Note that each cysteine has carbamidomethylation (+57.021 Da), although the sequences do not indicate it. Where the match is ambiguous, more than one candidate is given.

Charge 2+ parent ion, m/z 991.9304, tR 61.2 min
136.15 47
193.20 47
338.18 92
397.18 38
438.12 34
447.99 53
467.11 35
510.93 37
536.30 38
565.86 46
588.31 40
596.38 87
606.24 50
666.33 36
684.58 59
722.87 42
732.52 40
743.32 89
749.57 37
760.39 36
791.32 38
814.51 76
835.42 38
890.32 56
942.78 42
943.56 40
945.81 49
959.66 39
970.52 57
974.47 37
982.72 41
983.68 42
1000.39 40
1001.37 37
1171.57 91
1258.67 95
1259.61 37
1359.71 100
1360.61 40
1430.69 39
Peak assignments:
- y2, 338.18
- y4, 596.38
- y5, 743.32
- y6, 814.51
- y9, 1171.57
- y10, 1258.67
- y11, 1359.71
- y12, 1430.69
- a2, 193.20
- imm. Y, 136.15
- y10 13C, 1259.61
- y11 13C, 1360.61
ID: GYSGTSATSGNWAFEEYR 99%
Chemical formula: C87H119N23O31; Monoisotopic mass: 1981.8442 Da; Mass error: +1.0 ppm; Explained intensity: 42%; Bond coverage: 8 of 17; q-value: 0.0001; Observed mass: 1981.846 Da; Order taken from the database: G1-S6, G10-W12, Y17-R18

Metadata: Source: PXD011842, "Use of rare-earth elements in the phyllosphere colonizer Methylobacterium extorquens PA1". The sample was taken from Methylorubrum extorquens PA1. Experimental condition: strain: PA1; material: bacterial cells; setting: in planta (Arabidopsis thaliana phyllosphere). enzyme=trypsin. Instrument = Orbitrap Fusion; fragmentation = HCD. Expect fragment mass errors of up to 0.5 m/z.